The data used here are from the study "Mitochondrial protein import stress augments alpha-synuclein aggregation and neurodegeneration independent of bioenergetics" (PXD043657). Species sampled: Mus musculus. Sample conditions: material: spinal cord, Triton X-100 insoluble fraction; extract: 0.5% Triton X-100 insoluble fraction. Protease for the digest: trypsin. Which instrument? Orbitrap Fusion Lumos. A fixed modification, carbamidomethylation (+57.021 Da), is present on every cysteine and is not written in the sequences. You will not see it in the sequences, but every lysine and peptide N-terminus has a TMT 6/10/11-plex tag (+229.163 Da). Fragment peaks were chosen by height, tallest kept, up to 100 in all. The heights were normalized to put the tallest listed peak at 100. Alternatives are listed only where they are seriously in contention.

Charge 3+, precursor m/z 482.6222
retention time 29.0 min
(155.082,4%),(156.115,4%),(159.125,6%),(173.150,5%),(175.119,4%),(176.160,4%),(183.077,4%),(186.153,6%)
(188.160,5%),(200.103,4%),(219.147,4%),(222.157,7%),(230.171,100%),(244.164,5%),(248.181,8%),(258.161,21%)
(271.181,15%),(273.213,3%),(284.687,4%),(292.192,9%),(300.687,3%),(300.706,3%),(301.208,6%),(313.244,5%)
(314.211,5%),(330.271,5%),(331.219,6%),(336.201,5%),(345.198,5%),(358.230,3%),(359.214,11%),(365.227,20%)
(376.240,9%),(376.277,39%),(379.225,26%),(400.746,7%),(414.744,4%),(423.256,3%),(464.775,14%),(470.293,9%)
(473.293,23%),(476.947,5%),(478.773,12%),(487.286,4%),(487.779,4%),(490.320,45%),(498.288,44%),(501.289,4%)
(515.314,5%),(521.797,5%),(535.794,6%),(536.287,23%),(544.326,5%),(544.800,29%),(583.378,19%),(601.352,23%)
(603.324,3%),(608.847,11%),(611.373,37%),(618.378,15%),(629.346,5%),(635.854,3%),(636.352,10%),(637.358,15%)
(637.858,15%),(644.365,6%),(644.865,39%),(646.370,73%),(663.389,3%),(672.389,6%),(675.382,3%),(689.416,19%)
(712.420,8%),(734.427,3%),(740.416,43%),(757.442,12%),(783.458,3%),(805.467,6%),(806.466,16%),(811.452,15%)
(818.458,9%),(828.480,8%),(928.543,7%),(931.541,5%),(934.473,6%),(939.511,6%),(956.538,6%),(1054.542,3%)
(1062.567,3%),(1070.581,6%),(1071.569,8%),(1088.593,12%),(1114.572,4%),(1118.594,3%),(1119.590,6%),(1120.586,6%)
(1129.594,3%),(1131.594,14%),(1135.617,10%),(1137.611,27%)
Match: ERIEAQNK
Confidence in the match: secure
Modifications: only the fixed ones | Elemental formula: C56[13C]8H110N16[15N]2O19 | Precursor error: +3.0 ppm | Cleavages seen: 7 of 7 | Order not shown by the fragments: none
Marked peaks: {"230.171": "tag ion", "258.161": "b2++", "331.219": "a1", "359.214": "b1", "376.277": "y1", "379.225": "b4++", "414.744": "b5++", "473.293": "y2-NH3", "476.947": "parent-NH3+++", "478.773": "b6++", "490.320": "y2", "498.288": "b2-NH3", "515.314": "b2", "535.794": "b7++", "544.326": "y7++", "601.352": "y3-NH3", "611.373": "b3-NH3", "618.378": "y3", "672.389": "y4-NH3", "689.416": "y4", "740.416": "b4-NH3", "757.442": "b4", "811.452": "b5-NH3", "818.458": "y5", "828.480": "b5", "928.543": "a6", "931.541": "y6", "939.511": "b6-NH3", "956.538": "b6", "1070.581": "b7"}